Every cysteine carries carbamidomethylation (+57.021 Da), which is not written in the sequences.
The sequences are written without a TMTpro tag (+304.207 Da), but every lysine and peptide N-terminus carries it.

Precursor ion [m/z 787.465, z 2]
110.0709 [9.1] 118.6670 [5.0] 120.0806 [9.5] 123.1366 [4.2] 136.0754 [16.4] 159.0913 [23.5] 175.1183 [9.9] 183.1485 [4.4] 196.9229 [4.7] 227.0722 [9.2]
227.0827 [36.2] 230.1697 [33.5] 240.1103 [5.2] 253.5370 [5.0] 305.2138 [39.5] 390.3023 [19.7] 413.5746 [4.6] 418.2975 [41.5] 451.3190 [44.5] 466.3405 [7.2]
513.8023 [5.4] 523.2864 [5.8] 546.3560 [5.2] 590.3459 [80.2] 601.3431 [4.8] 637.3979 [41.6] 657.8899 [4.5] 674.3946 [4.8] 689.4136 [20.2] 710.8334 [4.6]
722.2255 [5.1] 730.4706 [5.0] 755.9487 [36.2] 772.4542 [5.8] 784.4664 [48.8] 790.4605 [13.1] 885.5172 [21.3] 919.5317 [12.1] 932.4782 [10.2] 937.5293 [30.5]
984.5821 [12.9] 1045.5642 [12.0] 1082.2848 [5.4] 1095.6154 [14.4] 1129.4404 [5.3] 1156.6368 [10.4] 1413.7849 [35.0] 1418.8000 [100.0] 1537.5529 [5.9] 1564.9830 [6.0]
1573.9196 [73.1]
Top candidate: LGDVTFWK
Conf.: 99%
Also possible: none in contention
Molecular formula: C63[13C]14H118N12[15N]4O18 | Calculated monoisotopic mass: 1572.9161 Da | Bond coverage: 6 of 7
Assignments:
imm. F: 120.0806
imm. W: 159.0913
tag ion: 305.2138
a1+: 390.3023
b1+: 418.2975
y1+: 451.3190
b3+: 590.3459
y2+: 637.3979
b4+: 689.4136
b5-H2O+: 772.4542
y3+: 784.4664
b5+: 790.4605
y4+: 885.5172
b6+: 937.5293
y5+: 984.5821
y7+: 1156.6368
precursor+: 1573.9196

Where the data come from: Protease: trypsin. Acquired on Orbitrap Exploris 480. The peak lists were processed by MaxQuant, which moves fragments of known charge to their 1+ m/z.